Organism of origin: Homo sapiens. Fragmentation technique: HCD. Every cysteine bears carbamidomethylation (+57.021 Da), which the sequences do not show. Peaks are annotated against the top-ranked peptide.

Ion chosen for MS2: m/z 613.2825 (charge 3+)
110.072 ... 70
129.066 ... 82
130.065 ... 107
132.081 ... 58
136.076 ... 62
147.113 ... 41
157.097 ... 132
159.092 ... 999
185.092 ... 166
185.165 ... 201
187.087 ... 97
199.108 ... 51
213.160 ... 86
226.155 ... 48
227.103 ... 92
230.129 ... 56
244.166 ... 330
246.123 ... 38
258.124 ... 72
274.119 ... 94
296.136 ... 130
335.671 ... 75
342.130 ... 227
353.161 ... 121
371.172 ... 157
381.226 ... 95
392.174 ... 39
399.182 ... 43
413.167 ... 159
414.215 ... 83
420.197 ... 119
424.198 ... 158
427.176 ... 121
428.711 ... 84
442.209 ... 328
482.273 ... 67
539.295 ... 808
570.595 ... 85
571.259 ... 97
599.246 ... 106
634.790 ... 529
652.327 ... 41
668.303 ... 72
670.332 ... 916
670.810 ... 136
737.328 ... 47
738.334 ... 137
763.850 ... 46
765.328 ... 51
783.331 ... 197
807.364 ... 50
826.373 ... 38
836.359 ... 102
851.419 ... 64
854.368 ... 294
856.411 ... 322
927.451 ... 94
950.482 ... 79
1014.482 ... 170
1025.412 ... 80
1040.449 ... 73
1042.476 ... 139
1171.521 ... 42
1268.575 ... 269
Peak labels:
y1 147.113
y2 244.166
y3 381.226
y4 482.273
y5 539.295
y6 670.332
y6(2+) 335.671
y7 856.411
y7(2+) 428.711
y8 927.451
y9 1042.476
y10 1171.521
y11 1268.575
y11(2+) 634.790
y15(3+) 570.595
b2 129.066
y2-H2O 226.155
y6-H2O 652.327
y7-NH3(2+) 420.197
int. PS-CO 157.097
int. PS 185.092
int. PE-CO 199.108
int. PE 227.103
int. WA-CO 230.129
int. SW-CO 246.123
int. WA 258.124
int. SW 274.119
int. GTH 296.136
int. PED 342.130
int. PSW-H2O 353.161
int. PSW 371.172
int. APED 413.167
int. MGTH 427.176
int. APSW 442.209
int. PEDAW 599.246
int. PSWAPE 668.303
imm H 110.072
imm W 159.092
Match: GAPSWAPEDAWMGTHPK
Match confidence: 99%
Competing matches: none close
Modifications: none
Precursor mass error: +0.2 ppm
Backbone bonds with an ion: 12 of 16
Protein match: tRNA-splicing endonuclease subunit Sen15 (TSEN15, Q8WW01)
Taxon: Homo sapiens
Precursor neutral mass: 1836.826 Da
Order not fixed by the main ion series: G1-A2, P3-A6